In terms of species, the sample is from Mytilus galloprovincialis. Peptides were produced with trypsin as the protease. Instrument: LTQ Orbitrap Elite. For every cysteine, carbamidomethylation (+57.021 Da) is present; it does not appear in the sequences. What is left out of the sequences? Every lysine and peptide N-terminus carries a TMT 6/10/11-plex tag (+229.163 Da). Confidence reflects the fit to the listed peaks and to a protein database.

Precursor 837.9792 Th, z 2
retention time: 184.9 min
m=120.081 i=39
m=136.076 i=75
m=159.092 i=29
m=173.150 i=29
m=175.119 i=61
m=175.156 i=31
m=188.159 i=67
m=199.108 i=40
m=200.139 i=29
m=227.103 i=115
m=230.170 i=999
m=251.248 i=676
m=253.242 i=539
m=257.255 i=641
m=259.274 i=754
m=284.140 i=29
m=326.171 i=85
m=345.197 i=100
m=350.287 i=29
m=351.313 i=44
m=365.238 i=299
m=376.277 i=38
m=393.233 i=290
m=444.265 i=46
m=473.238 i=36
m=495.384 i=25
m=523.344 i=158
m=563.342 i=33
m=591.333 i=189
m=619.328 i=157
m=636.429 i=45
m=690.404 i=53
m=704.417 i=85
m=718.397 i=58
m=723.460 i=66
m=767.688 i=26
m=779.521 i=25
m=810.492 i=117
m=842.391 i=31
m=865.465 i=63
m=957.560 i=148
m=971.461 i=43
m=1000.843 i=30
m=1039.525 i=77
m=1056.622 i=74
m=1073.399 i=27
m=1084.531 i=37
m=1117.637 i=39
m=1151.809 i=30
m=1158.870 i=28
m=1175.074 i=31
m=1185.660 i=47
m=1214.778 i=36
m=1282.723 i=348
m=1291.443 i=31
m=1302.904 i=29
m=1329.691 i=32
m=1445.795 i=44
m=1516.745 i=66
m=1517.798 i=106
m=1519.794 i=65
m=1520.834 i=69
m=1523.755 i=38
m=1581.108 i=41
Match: YPEVFSSLKF, very strong
Formula: C76[13C]8H125N13[15N]2O20
Calculated monoisotopic mass: 1673.9434 Da
Error: +0.2 ppm
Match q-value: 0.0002
Observed mass: 1673.944 Da
Interpreted peaks:
m=120.081 i=39 imm F
m=136.076 i=75 imm Y
m=159.092 i=29 n/a
m=173.150 i=29 n/a
m=175.119 i=61 n/a
m=175.156 i=31 n/a
m=188.159 i=67 n/a
m=199.108 i=40 n/a
m=200.139 i=29 n/a
m=227.103 i=115 n/a
m=230.170 i=999 cleaved tag
m=251.248 i=676 n/a
m=253.242 i=539 n/a
m=257.255 i=641 n/a
m=259.274 i=754 n/a
m=284.140 i=29 n/a
m=326.171 i=85 internal PEV
m=345.197 i=100 n/a
m=350.287 i=29 n/a
m=351.313 i=44 n/a
m=365.238 i=299 a1
m=376.277 i=38 n/a
m=393.233 i=290 b1
m=444.265 i=46 n/a
m=473.238 i=36 internal PEVF
m=495.384 i=25 n/a
m=523.344 i=158 y2
m=563.342 i=33 n/a
m=591.333 i=189 a3
m=619.328 i=157 b3
m=636.429 i=45 y3
m=690.404 i=53 a4
m=704.417 i=85 n/a
m=718.397 i=58 b4
m=723.460 i=66 y4
m=767.688 i=26 n/a
m=779.521 i=25 n/a
m=810.492 i=117 y5
m=842.391 i=31 n/a
m=865.465 i=63 b5
m=957.560 i=148 y6
m=971.461 i=43 n/a
m=1000.843 i=30 n/a
m=1039.525 i=77 b7
m=1056.622 i=74 y7
m=1073.399 i=27 n/a
m=1084.531 i=37 n/a
m=1117.637 i=39 n/a
m=1151.809 i=30 n/a
m=1158.870 i=28 n/a
m=1175.074 i=31 n/a
m=1185.660 i=47 n/a
m=1214.778 i=36 n/a
m=1282.723 i=348 y9
m=1291.443 i=31 n/a
m=1302.904 i=29 n/a
m=1329.691 i=32 n/a
m=1445.795 i=44 n/a
m=1516.745 i=66 n/a
m=1517.798 i=106 n/a
m=1519.794 i=65 n/a
m=1520.834 i=69 n/a
m=1523.755 i=38 n/a
m=1581.108 i=41 n/a